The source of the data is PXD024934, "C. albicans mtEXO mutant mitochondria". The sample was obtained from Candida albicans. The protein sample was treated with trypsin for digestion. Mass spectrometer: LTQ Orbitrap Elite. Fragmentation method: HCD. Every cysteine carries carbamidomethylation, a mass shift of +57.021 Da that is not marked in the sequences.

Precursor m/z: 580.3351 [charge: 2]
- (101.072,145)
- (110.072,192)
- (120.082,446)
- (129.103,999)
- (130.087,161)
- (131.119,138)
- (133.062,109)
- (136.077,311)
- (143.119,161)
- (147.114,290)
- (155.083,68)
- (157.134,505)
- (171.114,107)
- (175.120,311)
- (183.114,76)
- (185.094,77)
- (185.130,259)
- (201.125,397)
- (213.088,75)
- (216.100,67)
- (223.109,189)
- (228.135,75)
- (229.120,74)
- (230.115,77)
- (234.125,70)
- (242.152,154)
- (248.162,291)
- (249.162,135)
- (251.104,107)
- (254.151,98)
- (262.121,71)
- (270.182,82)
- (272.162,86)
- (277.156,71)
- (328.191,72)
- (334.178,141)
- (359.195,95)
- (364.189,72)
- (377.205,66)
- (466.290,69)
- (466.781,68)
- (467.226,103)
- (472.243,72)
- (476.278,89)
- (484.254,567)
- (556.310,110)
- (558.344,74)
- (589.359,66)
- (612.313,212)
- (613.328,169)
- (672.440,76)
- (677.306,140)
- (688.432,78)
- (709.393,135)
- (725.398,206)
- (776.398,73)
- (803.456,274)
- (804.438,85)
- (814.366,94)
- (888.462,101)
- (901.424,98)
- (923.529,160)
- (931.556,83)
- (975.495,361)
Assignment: DLKDVIVETK 99%
Formula: C51H90N12O18 | Theoretical neutral mass: 1158.6496 Da | Protein: Long-chain fatty acid-CoA ligase (FAA4, A0A1D8PU56) | Protein positions: 61-70 | Protein's organism: Candida albicans | Precursor neutral mass: 1158.656 Da
Peak annotations:
- (101.072,145) <?>
- (110.072,192) <?>
- (120.082,446) <?>
- (129.103,999) <y1-H2O>
- (130.087,161) <y1-NH3>
- (131.119,138) <?>
- (133.062,109) <?>
- (136.077,311) <?>
- (143.119,161) <?>
- (147.114,290) <y1>
- (155.083,68) <?>
- (157.134,505) <?>
- (171.114,107) <?>
- (175.120,311) <?>
- (183.114,76) <?>
- (185.094,77) <?>
- (185.130,259) <?>
- (201.125,397) <a2>
- (213.088,75) <?>
- (216.100,67) <?>
- (223.109,189) <?>
- (228.135,75) <?>
- (229.120,74) <b2>
- (230.115,77) <?>
- (234.125,70) <?>
- (242.152,154) <?>
- (248.162,291) <y2>
- (249.162,135) <?>
- (251.104,107) <?>
- (254.151,98) <?>
- (262.121,71) <?>
- (270.182,82) <?>
- (272.162,86) <?>
- (277.156,71) <b5-H2O++>
- (328.191,72) <DVI internal>
- (334.178,141) <?>
- (359.195,95) <y3-H2O>
- (364.189,72) <?>
- (377.205,66) <y3>
- (466.290,69) <?>
- (466.781,68) <?>
- (467.226,103) <?>
- (472.243,72) <b4>
- (476.278,89) <y4>
- (484.254,567) <?>
- (556.310,110) <?>
- (558.344,74) <?>
- (589.359,66) <y5>
- (612.313,212) <?>
- (613.328,169) <?>
- (672.440,76) <?>
- (677.306,140) <?>
- (688.432,78) <y6>
- (709.393,135) <?>
- (725.398,206) <?>
- (776.398,73) <?>
- (803.456,274) <y7>
- (804.438,85) <?>
- (814.366,94) <?>
- (888.462,101) <?>
- (901.424,98) <?>
- (923.529,160) <?>
- (931.556,83) <y8>
- (975.495,361) <?>
Likely also present: ALSYLQPPDR (2+, m/z 580.31): y1 175.12, b2 185.13, b3 272.16, y4 484.25, y5 612.31, y6 725.40, y7 888.46, y8 975.50